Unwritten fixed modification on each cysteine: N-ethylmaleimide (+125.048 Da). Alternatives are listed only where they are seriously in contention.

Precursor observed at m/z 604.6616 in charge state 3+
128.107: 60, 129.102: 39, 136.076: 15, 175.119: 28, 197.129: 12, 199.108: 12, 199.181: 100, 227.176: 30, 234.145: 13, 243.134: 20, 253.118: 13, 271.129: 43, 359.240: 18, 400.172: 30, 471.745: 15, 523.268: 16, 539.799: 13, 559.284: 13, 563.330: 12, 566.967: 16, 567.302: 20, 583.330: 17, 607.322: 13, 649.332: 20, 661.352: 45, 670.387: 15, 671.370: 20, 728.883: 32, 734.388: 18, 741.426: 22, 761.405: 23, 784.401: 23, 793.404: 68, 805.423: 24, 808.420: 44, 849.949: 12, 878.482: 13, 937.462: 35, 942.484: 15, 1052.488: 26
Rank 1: LIEDKASIHALM(+15.99)DLAR, probability 99%
Modified residues: oxidation on M12
Elemental formula: C78H134N22O25S
Error: +1.0 ppm
Source protein: SD10334p (unc-45, Q960B1)
Residues: 553-568
Organism: Drosophila melanogaster
Peak assignments:
- 199.181: a2
- 793.404: y14^2
- 661.352: b12-NH3^2
- 728.883: y13^2
- 227.176: b2
- 175.119: y1
- 805.423: y7
- 784.401: y14-H2O^2
- 761.405: y14-CH4SO^2
- 741.426: y7-CH4SO
- 243.134: int(IE)
- 567.302: y15^3 M+1
- 671.370: y12^2
- 359.240: y3
- 734.388: y6
- 583.330: parent-CH4SO^3
- 566.967: y15^3
- 942.484: y8
- 670.387: y6-CH4SO
- 471.745: y8^2
- 607.322: y11^2
- 539.799: b10^2
- 878.482: y8-CH4SO
- 849.949: y15^2

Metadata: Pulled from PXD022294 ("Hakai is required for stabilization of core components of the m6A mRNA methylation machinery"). Organism(s): Drosophila melanogaster. Conditions of this sample: strain: S2R+; material: cells; genotype: control knockdown (lacZ dsRNA). Digestion: trypsin. Instrument: Q Exactive Plus; fragmentation: HCD.